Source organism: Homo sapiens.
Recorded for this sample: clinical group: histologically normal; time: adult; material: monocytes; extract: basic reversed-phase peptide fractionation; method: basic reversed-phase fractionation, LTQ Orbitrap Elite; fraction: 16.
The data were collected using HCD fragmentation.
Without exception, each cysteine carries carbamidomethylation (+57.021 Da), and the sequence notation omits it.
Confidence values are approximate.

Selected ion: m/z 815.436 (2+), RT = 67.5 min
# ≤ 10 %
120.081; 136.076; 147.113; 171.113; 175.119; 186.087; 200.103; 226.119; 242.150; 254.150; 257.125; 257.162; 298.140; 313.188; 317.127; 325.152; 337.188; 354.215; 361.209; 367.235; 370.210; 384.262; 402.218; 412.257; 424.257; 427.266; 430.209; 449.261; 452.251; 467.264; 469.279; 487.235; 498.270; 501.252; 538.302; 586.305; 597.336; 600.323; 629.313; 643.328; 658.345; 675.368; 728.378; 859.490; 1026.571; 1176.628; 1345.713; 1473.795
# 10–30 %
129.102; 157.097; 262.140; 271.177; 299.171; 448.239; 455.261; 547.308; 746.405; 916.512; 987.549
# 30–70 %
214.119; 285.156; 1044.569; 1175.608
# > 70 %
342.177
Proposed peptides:
- (carb)-LGAGLMGAGIAQVSVDK (99%)
Mods: carbamylation on the N-terminus
Elemental formula: C69H120N20O23S
Theoretical neutral mass: 1628.8556 Da
Bonds covered: 16 of 16
Organism: Homo sapiens
Neutral mass: 1628.857 Da
Residues the ladder does not order: none
Annotated peaks:
a1 129.102
y1 147.113
b1 157.097
int(GL) 171.113
int(GAG) 186.087
int(AQ) 200.103
b2 214.119
int(AGL) 242.150
a3 257.162
y2 262.140
b3 285.156
int(AQV) 299.171
int(IAQ) 313.188
int(MGAG) 317.127
b4 342.177
y3 361.209
int(GIAQ) 370.210
int(IAQV) 412.257
a5 427.266
y4 448.239
b5 455.261
y5 547.308
b6 586.305
b7 643.328
y6-NH3 658.345
y6 675.368
y7 746.405
y8 859.490
y9 916.512
y10 987.549
y11 1044.569
y12 1175.608
y14 1345.713